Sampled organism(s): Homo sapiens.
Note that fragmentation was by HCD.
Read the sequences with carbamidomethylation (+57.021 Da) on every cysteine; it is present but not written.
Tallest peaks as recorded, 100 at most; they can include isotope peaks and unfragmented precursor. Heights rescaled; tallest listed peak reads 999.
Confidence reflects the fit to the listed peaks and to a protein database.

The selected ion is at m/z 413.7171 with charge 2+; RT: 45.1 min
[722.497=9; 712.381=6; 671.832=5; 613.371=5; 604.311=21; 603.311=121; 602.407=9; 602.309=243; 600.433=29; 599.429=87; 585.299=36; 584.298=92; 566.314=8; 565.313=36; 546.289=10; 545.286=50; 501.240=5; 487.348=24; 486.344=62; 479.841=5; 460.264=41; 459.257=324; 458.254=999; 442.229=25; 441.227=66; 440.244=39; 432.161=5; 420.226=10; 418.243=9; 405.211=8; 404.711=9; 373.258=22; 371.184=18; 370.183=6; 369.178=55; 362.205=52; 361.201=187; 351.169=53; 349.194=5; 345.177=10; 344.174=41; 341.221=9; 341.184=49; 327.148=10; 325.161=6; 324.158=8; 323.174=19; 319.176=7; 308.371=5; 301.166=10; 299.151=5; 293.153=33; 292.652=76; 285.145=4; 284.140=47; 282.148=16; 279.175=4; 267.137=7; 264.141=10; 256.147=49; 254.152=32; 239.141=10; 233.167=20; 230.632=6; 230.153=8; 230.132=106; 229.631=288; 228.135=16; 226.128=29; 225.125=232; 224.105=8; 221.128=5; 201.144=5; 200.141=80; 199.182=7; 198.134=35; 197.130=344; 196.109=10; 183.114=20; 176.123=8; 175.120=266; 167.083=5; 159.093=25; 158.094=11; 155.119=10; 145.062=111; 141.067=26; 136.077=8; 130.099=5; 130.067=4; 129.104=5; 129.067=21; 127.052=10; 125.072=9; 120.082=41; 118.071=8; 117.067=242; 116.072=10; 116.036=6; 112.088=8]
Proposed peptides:
#1 [Gln->pyro-Glu]-QLGSPWR, probability 0.70
#2 [Gln->pyro-Glu]-QIGSPWR, probability 0.30
The sequence fits with Ile and with Leu.
Fragment assignments under the best match:
imm R-NH3: 112.09
int(GS-CO): 117.07
int(GS-CO) isotope: 118.07
int(GS-H2O): 127.05
int(GS): 145.06
y1-NH3: 158.09
imm W: 159.09
y1: 175.12
y1 isotope: 176.12
a2: 197.13
a2 isotope: 198.13
b2: 225.13
b2 isotope: 226.13
a3: 254.15
int(PW-CO): 256.15
y4-H2O++: 264.14
b3: 282.15
int(PW): 284.14
int(PW) isotope: 285.15
y5-H2O++: 292.65
y5-H2O++ isotope: 293.15
a4: 341.18
y2-NH3: 344.17
y2-NH3 isotope: 345.18
y6-H2O++: 349.19
b4-H2O: 351.17
y2: 361.20
y2 isotope: 362.21
b4: 369.18
b4 isotope: 370.18
p-H2O++: 404.71
p-H2O++ isotope: 405.21
y3-H2O: 440.24
y3-NH3: 441.23
y3-NH3 isotope: 442.23
y3: 458.25
y3 isotope: 459.26
y3 2nd isotope: 460.26
y4: 545.29
y4 isotope: 546.29
y5-H2O: 584.30
y5-H2O isotope: 585.30
y5: 602.31
y5 isotope: 603.31
y5 2nd isotope: 604.31